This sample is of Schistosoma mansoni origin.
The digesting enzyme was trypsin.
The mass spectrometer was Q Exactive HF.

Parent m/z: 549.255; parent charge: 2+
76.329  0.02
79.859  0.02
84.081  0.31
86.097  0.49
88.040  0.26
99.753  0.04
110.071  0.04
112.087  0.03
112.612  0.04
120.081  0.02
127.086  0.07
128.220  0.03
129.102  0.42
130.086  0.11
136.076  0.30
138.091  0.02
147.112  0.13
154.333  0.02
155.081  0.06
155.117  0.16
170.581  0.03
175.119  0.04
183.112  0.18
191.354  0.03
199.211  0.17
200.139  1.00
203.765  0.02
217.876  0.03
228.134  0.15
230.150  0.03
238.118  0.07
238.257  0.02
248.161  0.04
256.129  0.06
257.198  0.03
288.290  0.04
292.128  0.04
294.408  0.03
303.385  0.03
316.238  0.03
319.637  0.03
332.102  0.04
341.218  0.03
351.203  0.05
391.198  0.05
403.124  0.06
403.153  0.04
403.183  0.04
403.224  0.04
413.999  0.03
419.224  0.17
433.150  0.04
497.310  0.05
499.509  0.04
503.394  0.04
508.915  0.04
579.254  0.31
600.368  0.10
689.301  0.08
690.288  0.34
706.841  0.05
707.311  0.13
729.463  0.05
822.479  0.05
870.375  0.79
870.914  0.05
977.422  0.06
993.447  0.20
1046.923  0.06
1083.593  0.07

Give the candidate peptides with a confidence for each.
NLYQC[Carbamidomethyl]GNTK
Conf.: 99%
Could also be: none

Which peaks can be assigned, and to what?
immonium K-17 = 84.081; immonium L/I = 86.097; y1-18 = 129.102; y1-17 = 130.086; immonium Y = 136.076; y1 = 147.112; a2 = 200.139; b2 = 228.134; y2-18 = 230.150; y2 = 248.161; internal YQ = 292.128; internal C[Carbamidomethyl]GN = 332.102; b3 = 391.198; y4 = 419.224; internal C[Carbamidomethyl]GNT = 433.150; y5 = 579.254; y6-18 = 689.301; y6-17 = 690.288; y6 = 707.311; y7 = 870.375

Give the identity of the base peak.
The ion observed at m/z 200.139 is a2. It represents the first 2 residues (NL), charge 1+, minus CO.

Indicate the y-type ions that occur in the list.
y1, y2, y4, y5, y6 and y7.